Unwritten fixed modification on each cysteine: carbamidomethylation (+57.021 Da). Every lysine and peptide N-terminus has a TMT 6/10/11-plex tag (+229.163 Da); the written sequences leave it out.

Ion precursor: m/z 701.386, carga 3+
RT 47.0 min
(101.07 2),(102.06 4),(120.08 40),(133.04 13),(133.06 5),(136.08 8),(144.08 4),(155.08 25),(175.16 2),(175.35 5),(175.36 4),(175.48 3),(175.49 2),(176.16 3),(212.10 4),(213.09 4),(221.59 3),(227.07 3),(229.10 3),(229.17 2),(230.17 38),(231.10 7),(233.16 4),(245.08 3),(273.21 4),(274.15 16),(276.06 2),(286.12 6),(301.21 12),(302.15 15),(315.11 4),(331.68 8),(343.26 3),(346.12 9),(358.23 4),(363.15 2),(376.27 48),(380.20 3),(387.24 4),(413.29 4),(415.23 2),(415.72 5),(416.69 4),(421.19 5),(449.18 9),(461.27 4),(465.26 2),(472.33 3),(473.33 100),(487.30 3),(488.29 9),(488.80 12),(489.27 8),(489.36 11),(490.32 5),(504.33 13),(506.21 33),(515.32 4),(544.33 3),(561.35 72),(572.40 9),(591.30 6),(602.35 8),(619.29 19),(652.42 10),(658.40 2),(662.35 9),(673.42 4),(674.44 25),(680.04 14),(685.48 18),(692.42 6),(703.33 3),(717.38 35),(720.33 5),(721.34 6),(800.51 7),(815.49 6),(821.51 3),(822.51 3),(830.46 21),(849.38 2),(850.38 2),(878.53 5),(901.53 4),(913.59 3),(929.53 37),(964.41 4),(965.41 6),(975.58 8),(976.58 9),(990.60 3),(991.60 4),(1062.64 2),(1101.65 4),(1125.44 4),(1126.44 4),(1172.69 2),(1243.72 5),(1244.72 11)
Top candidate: WVM[Oxidation]PAVQTEYYIK
ID confidence: 90%
Formula: C94[13C]8H154N18[15N]2O25S
Calculated mass: 2101.1324 Da
Explained intensity: 14%
Bonds covered: 6 of 12
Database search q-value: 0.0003
Protein: Putative sulfate exporter family transporter (DQK91_12760, A0A6P1ZIS2)
Protein positions: 252-264
Observed mass: 2101.136 Da
Matched peaks:
m/z 101.07: imm(Q)
m/z 102.06: imm(E)
m/z 136.08: imm(Y)
m/z 230.17: tag ion
m/z 376.27: y1
m/z 489.36: y2
m/z 515.32: b2
m/z 652.42: y3
m/z 662.35: b3
m/z 815.49: y4
Probable co-eluting peptide: AGMLDLVPK [z=2] - b2 358.23, y2 473.33, b3 489.27, y3 572.40, b4 602.35, y4 685.48, b5 717.38, y5 800.51, b6 830.46, y6 913.59, b7 929.53, y8 1101.65

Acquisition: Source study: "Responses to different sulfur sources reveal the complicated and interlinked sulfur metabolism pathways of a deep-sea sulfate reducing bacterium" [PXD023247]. The material is from Oceanidesulfovibrio marinus. Sample details: run type: fraction series; strain: CS1; material: cells. Digestion protease: trypsin. For these measurements the instrument was Q Exactive Plus and fragmentation was done by HCD.